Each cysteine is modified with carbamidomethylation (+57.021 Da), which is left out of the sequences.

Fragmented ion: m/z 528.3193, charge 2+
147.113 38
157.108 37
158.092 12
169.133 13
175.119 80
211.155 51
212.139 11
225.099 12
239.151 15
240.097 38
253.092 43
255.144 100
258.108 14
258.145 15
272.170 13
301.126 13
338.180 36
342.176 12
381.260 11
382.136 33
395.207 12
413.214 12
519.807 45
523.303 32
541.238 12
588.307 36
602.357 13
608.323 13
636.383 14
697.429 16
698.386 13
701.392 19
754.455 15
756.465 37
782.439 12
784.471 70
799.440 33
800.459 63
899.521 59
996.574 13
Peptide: RVVLASASPR, probability 99%
Modified residues: none
Molecular formula: C45H82N16O13
Calculated mass: 1054.6247 Da
Precursor error: -0.6 ppm
Intensity explained: 56%
Bond coverage: 7 of 9
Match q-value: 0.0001
Measured neutral mass: 1054.624 Da
Order taken from the database: A5-A7
Explained peaks:
y1: 175.119
y2: 272.170
y6: 588.307
y7: 701.392
y8: 800.459
y9: 899.521
b7: 697.429
b8: 784.471
y1-H2O: 157.108
y1-NH3: 158.092
y2-NH3: 255.144
y3-NH3: 342.176
y4-NH3: 413.214
y8-H2O: 782.439
b2-NH3: 239.151
a8: 756.465
precursor-NH3^2+: 519.807

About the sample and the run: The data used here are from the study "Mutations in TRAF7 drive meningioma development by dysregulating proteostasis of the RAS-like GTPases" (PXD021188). The sample derives from Homo sapiens. Sample details: material: primary meningeal cells; extract: tryptic digest, total proteome. Proteins were proteolysed with trypsin. Instrument used: Q Exactive HF.